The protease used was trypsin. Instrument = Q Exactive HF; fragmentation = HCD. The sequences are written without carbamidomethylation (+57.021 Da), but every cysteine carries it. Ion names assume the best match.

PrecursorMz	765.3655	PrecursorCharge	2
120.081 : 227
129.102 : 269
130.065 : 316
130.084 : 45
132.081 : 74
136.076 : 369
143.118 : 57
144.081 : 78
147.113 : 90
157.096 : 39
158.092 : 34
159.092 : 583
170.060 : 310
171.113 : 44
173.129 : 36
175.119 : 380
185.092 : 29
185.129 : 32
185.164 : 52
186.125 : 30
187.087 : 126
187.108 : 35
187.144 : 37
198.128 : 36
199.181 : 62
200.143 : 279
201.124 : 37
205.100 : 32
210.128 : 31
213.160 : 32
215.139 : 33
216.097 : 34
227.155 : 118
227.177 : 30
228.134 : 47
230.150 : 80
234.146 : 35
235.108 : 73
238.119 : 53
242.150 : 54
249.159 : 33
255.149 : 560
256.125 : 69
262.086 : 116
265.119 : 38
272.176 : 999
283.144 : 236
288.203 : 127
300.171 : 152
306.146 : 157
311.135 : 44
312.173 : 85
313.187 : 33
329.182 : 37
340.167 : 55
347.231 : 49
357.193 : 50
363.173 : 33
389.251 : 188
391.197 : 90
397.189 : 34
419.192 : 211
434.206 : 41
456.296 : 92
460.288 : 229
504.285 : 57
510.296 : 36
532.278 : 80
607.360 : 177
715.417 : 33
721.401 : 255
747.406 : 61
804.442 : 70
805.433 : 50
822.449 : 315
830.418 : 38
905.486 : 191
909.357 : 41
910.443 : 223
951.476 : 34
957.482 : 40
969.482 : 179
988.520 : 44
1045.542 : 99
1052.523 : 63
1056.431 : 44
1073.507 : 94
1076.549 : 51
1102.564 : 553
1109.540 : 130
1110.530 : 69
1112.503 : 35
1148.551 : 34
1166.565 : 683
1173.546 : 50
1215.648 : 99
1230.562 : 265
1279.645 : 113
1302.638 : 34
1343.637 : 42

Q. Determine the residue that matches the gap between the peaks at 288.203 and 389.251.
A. Observed difference: 101.048. Matching residue: threonine (T). Residue mass: 101.048.

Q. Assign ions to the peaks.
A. 175.119 -> y1, 288.203 -> y2, 389.251 -> y3, 460.288 -> y4, 607.360 -> y5, 721.401 -> y6, 822.449 -> y7, 969.482 -> y8, 1173.546 -> y10, 1230.562 -> y11, 1343.637 -> y12, 300.171 -> b2, 357.193 -> b3, 158.092 -> y1-NH3, 804.442 -> y7-H2O, 905.486 -> y8-CH4SO, 951.476 -> y8-H2O, 1052.523 -> y9-CH4SO, 1109.540 -> y10-CH4SO, 1166.565 -> y11-CH4SO, 1279.645 -> y12-CH4SO, 272.176 -> a2, 228.134 -> int. LGG, 262.086 -> int. GGM[Oxidation], 434.206 -> int. TNFA, 120.081 -> imm F, 159.092 -> imm W

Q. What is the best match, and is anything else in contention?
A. WLGGM[Oxidation]M[Oxidation]TNFATIR (prob. 99%)

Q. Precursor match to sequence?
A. Compared with the calculated m/z (765.3656), the error amounts to -0.1 ppm.